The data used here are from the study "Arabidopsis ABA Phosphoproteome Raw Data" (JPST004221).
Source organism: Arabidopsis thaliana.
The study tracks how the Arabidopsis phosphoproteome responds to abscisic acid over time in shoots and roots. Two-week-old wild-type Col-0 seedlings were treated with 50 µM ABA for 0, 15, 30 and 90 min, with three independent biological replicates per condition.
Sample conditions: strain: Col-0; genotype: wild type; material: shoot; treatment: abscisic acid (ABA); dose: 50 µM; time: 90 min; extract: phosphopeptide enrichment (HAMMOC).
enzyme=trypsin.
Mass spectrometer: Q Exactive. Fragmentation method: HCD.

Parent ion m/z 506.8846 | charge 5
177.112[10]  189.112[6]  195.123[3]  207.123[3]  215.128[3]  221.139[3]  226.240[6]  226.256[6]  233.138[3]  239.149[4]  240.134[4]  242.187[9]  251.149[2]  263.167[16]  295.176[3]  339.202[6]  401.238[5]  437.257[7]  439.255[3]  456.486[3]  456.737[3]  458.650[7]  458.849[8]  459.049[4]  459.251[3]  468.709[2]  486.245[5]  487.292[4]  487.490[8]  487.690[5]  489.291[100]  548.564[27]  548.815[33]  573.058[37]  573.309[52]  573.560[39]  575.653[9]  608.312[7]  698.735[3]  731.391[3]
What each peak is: 242.19 b2+, 263.17 y4++, 437.26 y8-H3PO4++, 458.65 y21^5, 458.85 y21^5 iso1, 459.05 y21^5 iso2, 459.25 y21^5 iso3, 486.25 y8++, 487.29 prec-H3PO4^5, 487.49 prec-H3PO4^5 iso1, 487.69 prec-H3PO4^5 iso2, 608.31 y16+++, 731.39 y20+++
Best candidate: LKPAAVKPPEVDSVKPPAT[Phospho]PPRR (prob. 0.60)
Observed mass: 2529.387 Da